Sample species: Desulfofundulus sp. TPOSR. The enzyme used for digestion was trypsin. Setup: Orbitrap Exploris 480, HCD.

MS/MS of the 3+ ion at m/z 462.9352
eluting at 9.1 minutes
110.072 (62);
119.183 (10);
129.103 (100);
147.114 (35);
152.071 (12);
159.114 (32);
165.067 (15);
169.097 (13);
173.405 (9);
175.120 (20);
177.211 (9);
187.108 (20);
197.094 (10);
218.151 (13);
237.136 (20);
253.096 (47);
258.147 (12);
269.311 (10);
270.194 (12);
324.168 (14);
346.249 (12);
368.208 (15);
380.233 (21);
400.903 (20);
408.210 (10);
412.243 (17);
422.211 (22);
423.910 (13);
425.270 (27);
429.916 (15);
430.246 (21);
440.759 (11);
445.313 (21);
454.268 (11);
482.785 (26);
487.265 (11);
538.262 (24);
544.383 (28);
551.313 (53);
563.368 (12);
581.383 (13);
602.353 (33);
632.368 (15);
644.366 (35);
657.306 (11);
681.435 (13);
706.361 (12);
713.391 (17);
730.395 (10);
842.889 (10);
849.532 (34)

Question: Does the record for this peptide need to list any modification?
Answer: No, nothing to report.

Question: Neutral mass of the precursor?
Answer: Neutral mass: 1385.784 Da; formula: (m/z − 1.00728) × 3.

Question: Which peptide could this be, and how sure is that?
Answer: VSVHDPAHVVKAK
Reliability: 0.99

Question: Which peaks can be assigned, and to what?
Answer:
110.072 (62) imm. H;
119.183 (10) unknown;
129.103 (100) y1-18;
147.114 (35) y1;
152.071 (12) unknown;
159.114 (32) a2;
165.067 (15) unknown;
169.097 (13) b2-18;
173.405 (9) unknown;
175.120 (20) unknown;
177.211 (9) unknown;
187.108 (20) b2;
197.094 (10) unknown;
218.151 (13) y2;
237.136 (20) VH internal;
253.096 (47) HD internal;
258.147 (12) unknown;
269.311 (10) unknown;
270.194 (12) unknown;
324.168 (14) SVH internal;
346.249 (12) y3;
368.208 (15) unknown;
380.233 (21) unknown;
400.903 (20) y11^3;
408.210 (10) unknown;
412.243 (17) unknown;
422.211 (22) b8^2;
423.910 (13) unknown;
425.270 (27) y8^2;
429.916 (15) unknown;
430.246 (21) unknown;
440.759 (11) unknown;
445.313 (21) y4;
454.268 (11) unknown;
482.785 (26) y9^2;
487.265 (11) unknown;
538.262 (24) b5;
544.383 (28) y5;
551.313 (53) y10^2;
563.368 (12) unknown;
581.383 (13) unknown;
602.353 (33) unknown;
632.368 (15) unknown;
644.366 (35) y12^2;
657.306 (11) unknown;
681.435 (13) y6;
706.361 (12) b7;
713.391 (17) unknown;
730.395 (10) unknown;
842.889 (10) unknown;
849.532 (34) y8